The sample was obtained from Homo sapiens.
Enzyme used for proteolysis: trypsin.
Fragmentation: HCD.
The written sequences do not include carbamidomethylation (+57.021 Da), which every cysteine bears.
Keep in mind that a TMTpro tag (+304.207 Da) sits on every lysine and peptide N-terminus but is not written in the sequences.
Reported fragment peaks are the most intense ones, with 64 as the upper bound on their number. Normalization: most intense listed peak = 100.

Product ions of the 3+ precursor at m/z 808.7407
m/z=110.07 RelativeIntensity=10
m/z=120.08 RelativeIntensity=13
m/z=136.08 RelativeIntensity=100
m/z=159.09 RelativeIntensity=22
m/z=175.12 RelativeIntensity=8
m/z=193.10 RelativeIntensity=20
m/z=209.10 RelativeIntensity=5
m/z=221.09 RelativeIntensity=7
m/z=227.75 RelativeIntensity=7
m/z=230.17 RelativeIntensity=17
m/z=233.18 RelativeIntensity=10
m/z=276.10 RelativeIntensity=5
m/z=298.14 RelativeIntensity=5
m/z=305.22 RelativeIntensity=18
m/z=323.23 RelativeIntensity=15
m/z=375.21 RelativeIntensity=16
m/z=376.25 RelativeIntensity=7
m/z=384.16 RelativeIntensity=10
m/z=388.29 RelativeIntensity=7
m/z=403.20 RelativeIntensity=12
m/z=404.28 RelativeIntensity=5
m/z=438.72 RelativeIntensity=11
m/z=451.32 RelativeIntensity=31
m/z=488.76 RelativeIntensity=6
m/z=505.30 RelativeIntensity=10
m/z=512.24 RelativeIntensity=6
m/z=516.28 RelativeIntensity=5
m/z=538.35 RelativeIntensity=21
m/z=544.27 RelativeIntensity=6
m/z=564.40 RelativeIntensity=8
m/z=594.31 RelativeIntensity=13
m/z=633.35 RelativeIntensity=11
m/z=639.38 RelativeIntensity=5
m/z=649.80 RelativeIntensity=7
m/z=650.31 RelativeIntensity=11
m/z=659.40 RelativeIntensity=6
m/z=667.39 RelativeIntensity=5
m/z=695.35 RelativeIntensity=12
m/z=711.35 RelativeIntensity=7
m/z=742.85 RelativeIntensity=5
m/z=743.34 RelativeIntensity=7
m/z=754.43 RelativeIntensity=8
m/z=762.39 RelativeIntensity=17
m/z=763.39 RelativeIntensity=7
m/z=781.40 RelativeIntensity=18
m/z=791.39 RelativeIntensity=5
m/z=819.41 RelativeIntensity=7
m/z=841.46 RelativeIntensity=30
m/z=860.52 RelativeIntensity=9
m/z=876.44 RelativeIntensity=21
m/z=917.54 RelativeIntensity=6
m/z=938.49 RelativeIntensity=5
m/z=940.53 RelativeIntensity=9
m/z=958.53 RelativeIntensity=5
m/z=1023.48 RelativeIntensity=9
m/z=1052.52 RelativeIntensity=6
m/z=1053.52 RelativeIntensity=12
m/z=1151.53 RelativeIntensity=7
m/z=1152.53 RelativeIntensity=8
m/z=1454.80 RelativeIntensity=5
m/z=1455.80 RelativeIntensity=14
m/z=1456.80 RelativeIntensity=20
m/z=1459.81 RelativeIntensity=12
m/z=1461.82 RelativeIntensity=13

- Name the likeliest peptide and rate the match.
  AEQEGGM(ox)QFWVSSESK
Certainty: 99%

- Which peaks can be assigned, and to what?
  imm. F at 120.08, imm. W at 159.09, cleaved tag at 305.22, b1 at 376.25, y1 at 451.32, b2 at 505.30, y2 at 538.35, b3 at 633.35, y3 at 667.39, y4 at 754.43, b4 at 762.39, b5 at 819.41, y5 at 841.46, b6 at 876.44, y6 at 940.53, b7 at 1023.48, b8 at 1151.53, b8 13C at 1152.53

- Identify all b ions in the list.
  b1, b2, b3, b4, b5, b6, b7 and b8.

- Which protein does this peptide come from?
  CD109 antigen (CD109, Q6YHK3), residues 1115 to 1130.

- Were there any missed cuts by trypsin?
  Zero missed sites.